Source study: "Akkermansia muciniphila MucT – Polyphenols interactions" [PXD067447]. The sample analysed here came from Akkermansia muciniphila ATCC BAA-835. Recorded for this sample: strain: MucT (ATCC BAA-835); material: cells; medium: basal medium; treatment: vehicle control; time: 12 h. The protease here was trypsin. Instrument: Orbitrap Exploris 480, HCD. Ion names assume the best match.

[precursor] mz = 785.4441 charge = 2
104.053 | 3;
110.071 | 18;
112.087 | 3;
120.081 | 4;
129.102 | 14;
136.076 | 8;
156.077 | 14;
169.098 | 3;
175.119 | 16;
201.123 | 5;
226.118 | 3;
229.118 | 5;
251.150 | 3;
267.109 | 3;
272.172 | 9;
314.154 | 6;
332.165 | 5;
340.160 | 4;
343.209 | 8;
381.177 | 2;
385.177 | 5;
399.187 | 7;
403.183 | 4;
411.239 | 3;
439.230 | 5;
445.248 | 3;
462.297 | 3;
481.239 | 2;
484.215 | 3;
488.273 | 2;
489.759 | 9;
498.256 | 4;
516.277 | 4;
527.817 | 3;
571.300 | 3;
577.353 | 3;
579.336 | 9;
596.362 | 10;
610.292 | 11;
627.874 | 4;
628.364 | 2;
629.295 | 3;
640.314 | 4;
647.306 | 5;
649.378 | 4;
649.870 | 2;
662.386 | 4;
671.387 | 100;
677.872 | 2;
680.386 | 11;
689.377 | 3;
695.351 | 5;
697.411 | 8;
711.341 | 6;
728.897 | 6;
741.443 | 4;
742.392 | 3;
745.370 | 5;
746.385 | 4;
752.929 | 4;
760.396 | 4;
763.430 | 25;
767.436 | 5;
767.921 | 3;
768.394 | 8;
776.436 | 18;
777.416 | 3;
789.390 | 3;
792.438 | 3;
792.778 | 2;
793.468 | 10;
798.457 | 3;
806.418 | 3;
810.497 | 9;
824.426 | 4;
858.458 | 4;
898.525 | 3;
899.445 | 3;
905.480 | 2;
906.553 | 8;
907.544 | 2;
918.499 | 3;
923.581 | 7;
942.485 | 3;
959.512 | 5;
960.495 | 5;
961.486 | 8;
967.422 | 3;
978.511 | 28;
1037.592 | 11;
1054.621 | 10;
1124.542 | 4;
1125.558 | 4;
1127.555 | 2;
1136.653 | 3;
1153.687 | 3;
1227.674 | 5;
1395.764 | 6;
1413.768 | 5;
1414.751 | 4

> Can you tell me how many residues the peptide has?
Length: 14 residues.

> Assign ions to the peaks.
y1 +R	175.12
y3 +PA	343.21
y5 +PR	596.36
y6 +T	697.41
y7 +L	810.50
y8 +L	923.58
y8²⁺	462.30
y9 +M	1054.62
y9²⁺	527.82
y10 +V	1153.69
y10²⁺	577.35
y11²⁺ +T	627.87
y12²⁺ +S	671.39
y13²⁺ +D	728.90
b2 +ID	229.12
b6	647.31
b7 +L	760.40
b11	1227.67
b13 +PA	1395.76
y5-NH3	579.34
y6-NH3	680.39
y7-NH3	793.47
y8-NH3	906.55
y9-NH3	1037.59
y10-NH3	1136.65
y12-H2O²⁺	662.39
b4-H2O	399.19
b5-H2O	498.26
b6-H2O	629.30
b13-H2O²⁺	689.38
a2	201.12
precursor-H2O²⁺	776.44
int. PA	169.10
int. DSTV	403.18
imm M	104.05
imm R-NH3	112.09

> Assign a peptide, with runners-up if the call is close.
1. IDSTVMLLTPRPAR (prob. 99%)
Likely co-fragmented peptide: MSILYHLTPQTQH, charge 2, m/z 784.90; its peaks: y1 156.08, b3 332.17, b4 445.25, y5 610.29, y6 711.34, b6 745.37, y7 824.43, b7 858.46, y8 961.49, y9 1124.54